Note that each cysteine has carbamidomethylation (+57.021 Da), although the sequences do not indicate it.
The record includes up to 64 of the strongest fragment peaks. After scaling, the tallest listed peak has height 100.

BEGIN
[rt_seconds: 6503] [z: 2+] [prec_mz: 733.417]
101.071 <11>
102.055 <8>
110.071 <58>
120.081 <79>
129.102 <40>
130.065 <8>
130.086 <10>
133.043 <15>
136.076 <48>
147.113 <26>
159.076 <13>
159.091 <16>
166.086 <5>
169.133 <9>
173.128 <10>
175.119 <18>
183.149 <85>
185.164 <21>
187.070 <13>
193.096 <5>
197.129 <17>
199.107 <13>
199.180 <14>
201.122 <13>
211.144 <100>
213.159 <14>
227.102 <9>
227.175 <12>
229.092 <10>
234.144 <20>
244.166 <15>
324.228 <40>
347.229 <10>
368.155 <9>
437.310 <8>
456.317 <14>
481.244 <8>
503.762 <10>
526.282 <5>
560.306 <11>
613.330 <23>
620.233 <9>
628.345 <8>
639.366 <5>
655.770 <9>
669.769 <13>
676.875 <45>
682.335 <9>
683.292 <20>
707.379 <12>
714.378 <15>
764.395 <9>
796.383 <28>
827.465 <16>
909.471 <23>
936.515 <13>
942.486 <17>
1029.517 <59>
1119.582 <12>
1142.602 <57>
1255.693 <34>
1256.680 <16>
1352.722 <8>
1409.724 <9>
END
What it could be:
1. IPLLSDITHEISK [near certain]
Modifications: none
Formula: C66H112N16O21
Calculated mass: 1464.8188 Da
Precursor neutral mass: 1464.819 Da
Stretches of unproven order: H9-E10
Interpreted peaks: {"b2": 211.144, "a2": 183.149, "y9": 1029.517, "Imm-H": 110.071, "y10": 1142.602, "y12++": 676.875, "y1-H2O": 129.102, "b3": 324.228, "y11": 1255.693, "y1": 147.113, "y5": 613.330, "y2": 234.144, "y8": 942.486, "y7": 827.465, "y6": 714.378, "internal LL-CO": 199.180, "internal LS": 201.122, "internal LL": 227.175, "b10++": 560.306, "y1-NH3": 130.086, "y3": 347.229, "internal LS-CO": 173.128, "internal THE": 368.155, "b4": 437.310, "y11++": 628.345, "Imm-E": 102.055, "internal ITHE": 481.244, "b6": 639.366}

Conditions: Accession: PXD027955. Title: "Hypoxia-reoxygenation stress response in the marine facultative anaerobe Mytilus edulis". Species: Mytilus edulis. Experimental condition: material: digestive gland mitochondria; extract: phosphoprotein enrichment; treatment: hypoxia-reoxygenation (10 min anoxia, 15 min reoxygenation). Enzyme: trypsin. The spectra were recorded on Q Exactive.